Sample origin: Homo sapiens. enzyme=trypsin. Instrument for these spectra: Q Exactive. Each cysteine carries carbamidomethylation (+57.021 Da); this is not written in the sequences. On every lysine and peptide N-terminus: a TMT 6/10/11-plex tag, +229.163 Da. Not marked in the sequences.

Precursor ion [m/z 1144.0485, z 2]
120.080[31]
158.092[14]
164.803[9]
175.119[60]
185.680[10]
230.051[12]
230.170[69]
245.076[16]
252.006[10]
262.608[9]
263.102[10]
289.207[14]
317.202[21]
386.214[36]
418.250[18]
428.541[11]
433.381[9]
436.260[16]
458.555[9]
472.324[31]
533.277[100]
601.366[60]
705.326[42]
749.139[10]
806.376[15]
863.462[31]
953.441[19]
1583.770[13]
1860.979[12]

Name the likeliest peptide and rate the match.
STN[+0.9840]GDTFLGGEDFDQ[+0.9840]ALLR
How sure: high, 99%
Other candidates: none

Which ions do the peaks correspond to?
175.12 -> y1 +R, 472.32 -> y4 +ALL, 601.37 -> y5 +Q[+0.9840], 863.46 -> y7 +FD, 317.20 -> b1 +S, 418.25 -> b2 +T, 533.28 -> b3 +N[+0.9840], 705.33 -> b5 +GD, 806.38 -> b6 +T, 953.44 -> b7 +F, 158.09 -> y1-17, 289.21 -> a1, 245.08 -> int ED, 263.10 -> int DF, 120.08 -> immonium F, 230.17 -> whole tag